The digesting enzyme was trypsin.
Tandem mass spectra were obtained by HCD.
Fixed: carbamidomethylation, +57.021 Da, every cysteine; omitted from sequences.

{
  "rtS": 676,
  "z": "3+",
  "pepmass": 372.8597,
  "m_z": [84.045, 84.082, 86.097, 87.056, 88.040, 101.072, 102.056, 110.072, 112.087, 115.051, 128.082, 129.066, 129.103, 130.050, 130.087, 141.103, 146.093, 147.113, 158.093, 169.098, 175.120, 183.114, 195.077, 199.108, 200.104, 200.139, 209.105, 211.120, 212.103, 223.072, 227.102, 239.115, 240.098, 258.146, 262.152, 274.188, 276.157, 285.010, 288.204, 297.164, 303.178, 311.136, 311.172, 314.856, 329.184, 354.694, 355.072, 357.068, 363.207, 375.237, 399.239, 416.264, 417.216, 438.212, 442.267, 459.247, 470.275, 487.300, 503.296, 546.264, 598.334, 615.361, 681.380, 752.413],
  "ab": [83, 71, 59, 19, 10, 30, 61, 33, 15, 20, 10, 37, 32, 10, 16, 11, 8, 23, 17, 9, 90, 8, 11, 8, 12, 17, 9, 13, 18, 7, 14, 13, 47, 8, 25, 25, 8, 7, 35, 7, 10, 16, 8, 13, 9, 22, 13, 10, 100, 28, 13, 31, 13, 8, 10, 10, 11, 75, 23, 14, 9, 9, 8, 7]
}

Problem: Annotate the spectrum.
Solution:
mz,ion
175.120,y1
303.178,y2
546.264,y4
200.139,b2
329.184,b3
442.267,b4
158.093,y1-17
183.114,b2-17
311.172,b3-18
84.045,imm(E-18)
84.082,imm(K-17)
86.097,imm(L/I)
87.056,imm(N)
101.072,imm(Q)
102.056,imm(E)
112.087,imm(R-17)

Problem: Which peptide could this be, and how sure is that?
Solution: KAELEENQR (99%)

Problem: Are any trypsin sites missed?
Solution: Cleavage did not occur after K1; the total is 1.

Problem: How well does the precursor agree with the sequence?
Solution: The calculated m/z equals 372.8596; accordingly, the error equals +0.2 ppm.

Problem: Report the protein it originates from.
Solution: Transcriptional regulator ATRX (ATRX, P46100), residues 1409 to 1417.

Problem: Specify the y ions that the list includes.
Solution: y1, y2 and y4.